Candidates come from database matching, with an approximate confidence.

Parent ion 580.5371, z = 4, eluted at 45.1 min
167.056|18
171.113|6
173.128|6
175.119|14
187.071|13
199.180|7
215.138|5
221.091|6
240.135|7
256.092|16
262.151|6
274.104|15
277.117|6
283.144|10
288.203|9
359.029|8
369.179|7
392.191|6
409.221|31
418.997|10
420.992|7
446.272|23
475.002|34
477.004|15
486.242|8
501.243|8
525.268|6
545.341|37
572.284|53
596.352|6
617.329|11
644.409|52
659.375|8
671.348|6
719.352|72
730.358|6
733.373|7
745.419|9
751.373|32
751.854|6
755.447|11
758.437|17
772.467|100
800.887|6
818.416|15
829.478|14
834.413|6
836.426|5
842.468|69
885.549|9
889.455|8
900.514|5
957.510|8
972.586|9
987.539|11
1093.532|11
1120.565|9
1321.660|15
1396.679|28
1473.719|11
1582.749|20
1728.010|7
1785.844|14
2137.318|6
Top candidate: YKELLHNDKC(+57.02)EAVFYFSR
Match probability: 90%
Other candidates: n/a
PTMs: carbamidomethylation on C10
Calculated mass: 2318.1154 Da
Matched intensity: 25%
Backbone bonds with an ion: 8 of 17
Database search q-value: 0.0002
Precursor neutral mass: 2318.119 Da
Residues the ladder does not order: Y1-L4, L5-E11
Fragment annotation:
175.119 y1+
262.151 y2+
409.221 y3+
572.284 y4+
719.352 y5+
818.416 y6+
889.455 y7+
1785.844 y14+
501.243 b12+++
800.887 b13++
392.191 y3-NH3+
1582.749 b13-H2O+
Likely also present: GLSAAVQAEALK/2 at m/z 579.33, with b2+ 171.113, y6+ 659.375, y7+ 758.437, y8+ 829.478, y9+ 900.514

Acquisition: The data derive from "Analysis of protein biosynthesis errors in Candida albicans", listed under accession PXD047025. Sampled organism(s): Candida albicans. Sample details: strain: T0; genotype: wild type; material: cells; medium: YPD; time: exponential phase (OD 1.0-1.5). Proteins were cut into peptides with trypsin. The instrument was Q Exactive.